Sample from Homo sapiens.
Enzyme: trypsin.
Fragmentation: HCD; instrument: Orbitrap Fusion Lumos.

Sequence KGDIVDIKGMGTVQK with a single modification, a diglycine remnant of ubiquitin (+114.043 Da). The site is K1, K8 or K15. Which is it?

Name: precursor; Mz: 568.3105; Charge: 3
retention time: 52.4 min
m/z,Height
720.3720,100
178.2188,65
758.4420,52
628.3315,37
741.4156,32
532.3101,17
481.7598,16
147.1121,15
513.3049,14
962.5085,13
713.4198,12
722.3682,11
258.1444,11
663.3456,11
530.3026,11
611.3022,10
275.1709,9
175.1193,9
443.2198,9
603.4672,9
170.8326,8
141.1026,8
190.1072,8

K8 carries the modification: KGDIVDIK(+114.04)GMGTVQK. With the modification on K8 there is a fit to y8^2+ at 481.7598, b6 at 628.3315 and b7 at 741.4156; with it on K1 there is not. Modification at K8 explains y1 at 147.1121, y5 at 532.3101 and y7 at 720.3720; modification at K15 does not.

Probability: 0.99
Fragment assignments:
147.1121	y1
258.1444	y2-17
275.1709	y2
481.7598	y8^2+
513.3049	b5
532.3101	y5
611.3022	b6-17
628.3315	b6
663.3456	y6
713.4198	a7
720.3720	y7
741.4156	b7
962.5085	y8